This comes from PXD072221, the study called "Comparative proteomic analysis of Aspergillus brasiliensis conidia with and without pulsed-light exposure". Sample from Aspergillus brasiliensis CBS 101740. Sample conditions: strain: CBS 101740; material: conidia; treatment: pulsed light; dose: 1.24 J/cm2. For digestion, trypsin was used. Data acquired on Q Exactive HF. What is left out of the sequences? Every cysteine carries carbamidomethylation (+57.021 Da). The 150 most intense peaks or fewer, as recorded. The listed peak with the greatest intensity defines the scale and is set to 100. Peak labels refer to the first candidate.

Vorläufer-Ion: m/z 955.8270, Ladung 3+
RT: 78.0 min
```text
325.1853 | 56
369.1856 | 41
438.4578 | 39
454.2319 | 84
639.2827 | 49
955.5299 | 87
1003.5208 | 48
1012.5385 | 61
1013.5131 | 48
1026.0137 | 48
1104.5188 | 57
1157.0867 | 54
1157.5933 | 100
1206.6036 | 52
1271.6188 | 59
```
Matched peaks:
m/z 1157.5933: y19²⁺ isotope
m/z 454.2319: b4
m/z 1012.5385: y8
m/z 325.1853: b3
m/z 1157.0867: y19²⁺
m/z 1206.6036: y20²⁺
m/z 1003.5208: b18-H2O²⁺
m/z 1026.0137: y17²⁺
Suggested sequence: NPLEVYVDDDTKLTLHGLQQYYIK
Match confidence: low, 60%